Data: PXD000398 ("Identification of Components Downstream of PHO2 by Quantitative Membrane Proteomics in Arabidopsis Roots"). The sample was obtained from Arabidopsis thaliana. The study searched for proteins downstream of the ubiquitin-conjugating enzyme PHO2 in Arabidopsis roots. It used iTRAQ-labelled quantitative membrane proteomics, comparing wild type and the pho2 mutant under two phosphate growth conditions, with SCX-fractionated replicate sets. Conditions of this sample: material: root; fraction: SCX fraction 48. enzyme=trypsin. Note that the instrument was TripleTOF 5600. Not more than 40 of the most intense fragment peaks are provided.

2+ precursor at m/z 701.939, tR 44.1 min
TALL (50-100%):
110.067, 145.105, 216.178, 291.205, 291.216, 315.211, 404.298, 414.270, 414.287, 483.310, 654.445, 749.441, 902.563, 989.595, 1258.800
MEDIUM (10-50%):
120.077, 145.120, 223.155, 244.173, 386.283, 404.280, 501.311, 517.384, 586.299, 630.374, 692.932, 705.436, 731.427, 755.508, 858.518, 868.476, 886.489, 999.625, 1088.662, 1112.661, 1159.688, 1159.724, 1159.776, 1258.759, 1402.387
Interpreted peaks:
291.22  y1 +K(itraq4)
404.30  y2 +I
517.38  y3 +I
654.45  y4 +H
902.56  y6 +FT
989.60  y7 +S
1088.66  y8 +V
1159.69  y9 +A
244.17  b1 +(itraq4)-V
315.21  b2 +A
414.29  b3 +V
501.31  b4 +S
749.44  b6 +FT
886.49  b7 +H
1112.66  b9 +II
483.31  b4-H2O
630.37  b5-H2O
731.43  b6-H2O
868.48  b7-H2O
386.28  a3
692.93  precursor-H2O++
Top candidate: (itraq4)-VAVSFTHIIK(itraq4) (confidence 99%)
PTMs: an iTRAQ 4-plex tag on the N-terminus and an iTRAQ 4-plex tag on K10 | Elemental formula: C61[13C]6H111N15[15N]2O15 | Explained intensity: 57% | Backbone bonds with an ion: 8 of 9 | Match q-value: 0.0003 | Measured neutral mass: 1401.863 Da | Order not fixed by the main ion series: F5-T6